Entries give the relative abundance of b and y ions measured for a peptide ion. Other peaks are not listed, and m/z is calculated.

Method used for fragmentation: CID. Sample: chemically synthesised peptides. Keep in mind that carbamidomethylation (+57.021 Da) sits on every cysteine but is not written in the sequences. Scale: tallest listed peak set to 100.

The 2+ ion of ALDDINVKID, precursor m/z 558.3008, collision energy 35
```
185.128 14 [b2]
247.129 27 [y2]
300.155 12 [b3]
375.224 100 [y3]
415.182 22 [b4]
435.240 11 [b8 2+]
466.240 7 [y8 2+]
474.292 21 [y4]
491.782 58 [b9 2+]
522.782 15 [y9 2+]
528.266 36 [b5]
588.335 72 [y5]
642.309 12 [b6]
701.419 20 [y6]
741.378 85 [b7]
816.446 25 [y7]
869.473 74 [b8]
931.473 85 [y8]
982.557 24 [b9]
```

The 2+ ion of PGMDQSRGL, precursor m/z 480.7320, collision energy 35
```
155.081 17 [b2]
189.123 2 [y2]
286.122 11 [b3]
345.224 7 [y3]
386.674 25 [b7 2+]
401.149 100 [b4]
403.695 4 [y7 2+]
415.185 32 [b8 2+]
432.257 30 [y4]
529.208 4 [b5]
560.315 97 [y5]
616.240 1 [b6]
675.342 52 [y6]
772.341 1 [b7]
806.383 31 [y7]
829.362 3 [b8]
863.404 46 [y8]
```

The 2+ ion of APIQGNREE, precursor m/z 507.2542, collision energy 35
```
169.097 14 [b2]
282.181 12 [b3]
366.667 2 [y6 2+]
369.206 2 [b7 2+]
410.240 23 [b4]
423.209 28 [y7 2+]
433.204 8 [y3]
433.728 32 [b8 2+]
467.261 4 [b5]
471.736 100 [y8 2+]
547.247 9 [y4]
581.304 1 [b6]
604.269 91 [y5]
732.327 76 [y6]
737.405 5 [b7]
845.411 32 [y7]
866.448 5 [b8]
```

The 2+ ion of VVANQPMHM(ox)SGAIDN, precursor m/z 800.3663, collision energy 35
```
248.088 3 [y2]
361.172 5 [y3]
384.224 2 [b4]
489.230 1 [y5]
512.283 15 [b5]
512.739 5 [b9 2+]
556.255 2 [b10 2+]
584.766 5 [b11 2+]
620.284 40 [b12 2+]
665.779 4 [y12 2+]
676.826 51 [b13 2+]
701.298 25 [y13 2+]
723.298 2 [y7]
734.340 100 [b14 2+]
740.376 5 [b7]
750.832 6 [y14 2+]
860.357 7 [y8]
877.435 3 [b8]
1024.470 4 [b9]
1088.450 43 [y10]
1111.502 7 [b10]
1168.524 5 [b11]
1216.509 2 [y11]
1239.561 30 [b12]
1330.551 3 [y12]
1352.645 17 [b13]
1401.589 1 [y13]
```

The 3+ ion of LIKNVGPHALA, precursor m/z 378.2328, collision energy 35
```
227.175 10 [b2]
283.158 3 [y6 2+]
284.694 2 [b5 2+]
313.205 10 [b6 2+]
332.692 2 [y7 2+]
355.270 4 [b3]
430.261 5 [b8 2+]
453.761 74 [y9 2+]
465.780 26 [b9 2+]
469.313 2 [b4]
508.288 22 [y5]
510.303 30 [y10 2+]
522.322 100 [b10 2+]
565.309 5 [y6]
568.382 1 [b5]
```

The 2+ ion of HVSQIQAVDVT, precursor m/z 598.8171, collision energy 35
```
219.134 5 [y2]
334.161 2 [y3]
382.706 6 [b7 2+]
432.240 22 [b8 2+]
433.229 4 [y4]
452.225 2 [b4]
489.754 85 [b9 2+]
504.266 5 [y5]
539.288 100 [b10 2+]
565.309 1 [b5]
632.325 1 [y6]
693.368 12 [b6]
764.405 11 [b7]
863.473 21 [b8]
960.500 17 [y9]
978.500 20 [b9]
1059.568 2 [y10]
1077.569 2 [b10]
```

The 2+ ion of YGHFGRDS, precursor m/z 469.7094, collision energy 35
```
221.077 1 [y2]
358.151 16 [b3]
359.667 100 [y6 2+]
377.178 2 [y3]
388.178 14 [y7 2+]
417.188 11 [b7 2+]
434.199 19 [y4]
505.219 5 [b4]
581.268 31 [y5]
718.342 3 [b6]
775.348 2 [y7]
```

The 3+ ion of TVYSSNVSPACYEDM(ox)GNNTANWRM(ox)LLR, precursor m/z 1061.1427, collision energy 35
```
751.362 6 [b7]
804.890 3 [y13 2+]
838.394 2 [b8]
862.404 2 [y14 2+]
926.925 3 [y15 2+]
935.447 1 [b9]
1004.546 1 [y7]
1008.457 4 [y16 2+]
1088.472 4 [y17 2+]
1123.991 3 [y18 2+]
1172.517 48 [y19 2+]
1216.033 100 [y20 2+]
1265.567 14 [y21 2+]
1322.589 10 [y22 2+]
1366.105 11 [y23 2+]
1409.621 13 [y24 2+]
1458.621 1 [b13]
1491.152 13 [y25 2+]
```

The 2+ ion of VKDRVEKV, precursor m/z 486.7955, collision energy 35
```
228.171 5 [b2]
246.181 6 [y2]
343.198 6 [b3]
375.224 2 [y3]
428.256 100 [b7 2+]
437.261 60 [y7 2+]
474.292 2 [y4]
499.299 1 [b4]
598.367 5 [b5]
630.393 10 [y5]
727.410 25 [b6]
745.420 19 [y6]
855.505 2 [b7]
873.515 2 [y7]
```

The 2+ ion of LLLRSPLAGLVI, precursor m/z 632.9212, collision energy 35
```
231.170 5 [y2]
340.726 1 [b6 2+]
401.276 2 [y4]
432.787 1 [b8 2+]
461.298 6 [b9 2+]
472.313 3 [y5]
496.361 5 [b4]
517.840 39 [b10 2+]
519.837 3 [y10 2+]
567.374 100 [b11 2+]
576.379 3 [y11 2+]
583.393 6 [b5]
585.397 2 [y6]
682.450 2 [y7]
769.482 3 [y8]
793.529 5 [b7]
864.567 9 [b8]
921.588 4 [b9]
1034.672 26 [b10]
1038.667 3 [y10]
1133.740 2 [b11]
```

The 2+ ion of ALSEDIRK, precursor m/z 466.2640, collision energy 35
```
147.113 1 [y1]
185.128 17 [b2]
266.166 2 [y4 2+]
272.160 5 [b3]
303.214 4 [y2]
330.687 1 [y5 2+]
374.203 100 [y6 2+]
393.211 2 [b7 2+]
401.203 1 [b4]
416.298 26 [y3]
430.745 29 [y7 2+]
516.230 6 [b5]
531.325 20 [y4]
660.367 15 [y5]
747.400 79 [y6]
785.415 7 [b7]
```

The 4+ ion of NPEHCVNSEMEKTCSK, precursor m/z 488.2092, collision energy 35
```
147.113 4 [y1]
234.145 13 [y2]
239.606 1 [b4 2+]
248.115 9 [y4 2+]
251.458 1 [y6 3+]
295.139 3 [y7 3+]
312.163 29 [y5 2+]
319.621 1 [b5 2+]
338.153 2 [y8 3+]
341.146 4 [b3]
367.163 3 [y9 3+]
369.155 67 [b6 2+]
376.684 5 [y6 2+]
394.175 29 [y3]
405.178 9 [y10 3+]
426.177 6 [b7 2+]
438.201 9 [y11 3+]
442.204 14 [y7 2+]
469.693 79 [b8 2+]
478.204 17 [b4]
495.223 49 [y4]
506.726 5 [y8 2+]
519.554 10 [b13 3+]
534.214 19 [b9 2+]
537.230 7 [y13 3+]
550.242 5 [y9 2+]
572.897 10 [b14 3+]
580.245 5 [y14 3+]
599.734 16 [b10 2+]
601.908 11 [b15 3+]
607.263 100 [y10 2+]
612.596 88 [y15 3+]
623.318 16 [y5]
638.235 8 [b5]
656.797 3 [y11 2+]
664.256 58 [b11 2+]
728.303 4 [b12 2+]
736.813 1 [y12 2+]
737.304 30 [b6]
752.361 1 [y6]
805.342 4 [y13 2+]
851.346 2 [b7]
1067.421 1 [b9]
```